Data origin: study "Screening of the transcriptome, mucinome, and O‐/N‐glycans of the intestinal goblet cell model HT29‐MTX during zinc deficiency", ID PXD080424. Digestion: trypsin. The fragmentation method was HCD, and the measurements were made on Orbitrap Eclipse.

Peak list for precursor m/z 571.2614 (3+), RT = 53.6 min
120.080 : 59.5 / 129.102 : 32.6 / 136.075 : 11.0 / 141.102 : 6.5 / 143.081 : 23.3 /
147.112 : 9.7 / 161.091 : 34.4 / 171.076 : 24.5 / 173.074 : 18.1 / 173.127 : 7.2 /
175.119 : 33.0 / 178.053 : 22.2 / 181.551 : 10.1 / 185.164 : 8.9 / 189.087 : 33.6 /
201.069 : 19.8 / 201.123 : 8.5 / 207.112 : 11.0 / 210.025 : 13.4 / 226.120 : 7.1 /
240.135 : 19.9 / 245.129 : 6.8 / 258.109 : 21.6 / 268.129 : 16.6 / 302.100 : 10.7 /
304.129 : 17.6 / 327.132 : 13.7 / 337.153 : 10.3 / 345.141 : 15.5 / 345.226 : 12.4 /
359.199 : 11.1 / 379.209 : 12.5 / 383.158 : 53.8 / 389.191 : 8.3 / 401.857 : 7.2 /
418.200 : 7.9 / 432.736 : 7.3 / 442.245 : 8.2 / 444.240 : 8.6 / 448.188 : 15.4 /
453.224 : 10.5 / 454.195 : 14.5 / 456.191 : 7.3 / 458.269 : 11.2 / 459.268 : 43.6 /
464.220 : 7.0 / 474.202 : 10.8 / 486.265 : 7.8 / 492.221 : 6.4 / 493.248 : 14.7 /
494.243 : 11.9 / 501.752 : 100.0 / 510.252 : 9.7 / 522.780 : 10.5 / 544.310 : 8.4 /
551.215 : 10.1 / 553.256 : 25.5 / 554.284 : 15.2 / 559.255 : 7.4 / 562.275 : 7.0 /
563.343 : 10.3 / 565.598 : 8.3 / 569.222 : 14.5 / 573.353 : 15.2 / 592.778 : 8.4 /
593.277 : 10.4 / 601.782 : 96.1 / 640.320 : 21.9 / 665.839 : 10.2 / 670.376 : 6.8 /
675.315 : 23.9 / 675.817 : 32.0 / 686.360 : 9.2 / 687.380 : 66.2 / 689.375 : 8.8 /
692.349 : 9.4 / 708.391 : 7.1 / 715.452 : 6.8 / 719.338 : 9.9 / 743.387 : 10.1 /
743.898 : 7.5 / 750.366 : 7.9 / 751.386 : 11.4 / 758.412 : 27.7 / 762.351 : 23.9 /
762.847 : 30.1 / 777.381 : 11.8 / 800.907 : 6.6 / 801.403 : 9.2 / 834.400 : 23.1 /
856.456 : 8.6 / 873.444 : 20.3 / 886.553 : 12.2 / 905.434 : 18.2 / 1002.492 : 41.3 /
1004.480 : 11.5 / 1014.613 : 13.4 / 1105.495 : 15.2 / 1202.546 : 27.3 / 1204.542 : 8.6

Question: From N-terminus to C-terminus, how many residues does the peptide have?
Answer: Peptide length = 16 residues.

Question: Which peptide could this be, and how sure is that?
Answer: STSSFPCPAGHFNGFR - 99%

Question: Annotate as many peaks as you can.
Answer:
120.080 → F immonium
161.091 → a_2
171.076 → b_2-H2O
173.074 → int(PC-CO)
175.119 → y_1
189.087 → b_2
201.069 → int(PC)
226.120 → int(PAG)
245.129 → int(FP)
258.109 → b_3-H2O
345.141 → b_4-H2O
379.209 → y_3
389.191 → y_6^2
453.224 → y_8^2
493.248 → y_4
501.752 → y_9^2
553.256 → y_10^2
593.277 → y_11-NH3^2
601.782 → y_11^2
640.320 → y_5
675.315 → y_12^2
675.817 → y_12^2 isotope
762.351 → y_14^2
762.847 → y_14^2 isotope
777.381 → y_6
834.400 → y_7
905.434 → y_8
1002.492 → y_9
1105.495 → y_10
1202.546 → y_11

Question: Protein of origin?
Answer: Galectin-3-binding protein (LGALS3BP, Q08380), residues 555 to 570.

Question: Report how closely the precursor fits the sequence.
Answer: Compared with the calculated m/z (571.2597), the error amounts to +3.0 ppm.

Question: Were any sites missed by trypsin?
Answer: Zero.

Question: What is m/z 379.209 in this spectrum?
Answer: The peak at m/z 379.209 belongs to y_3, i.e. the last 3 residues (GFR), charge 1+.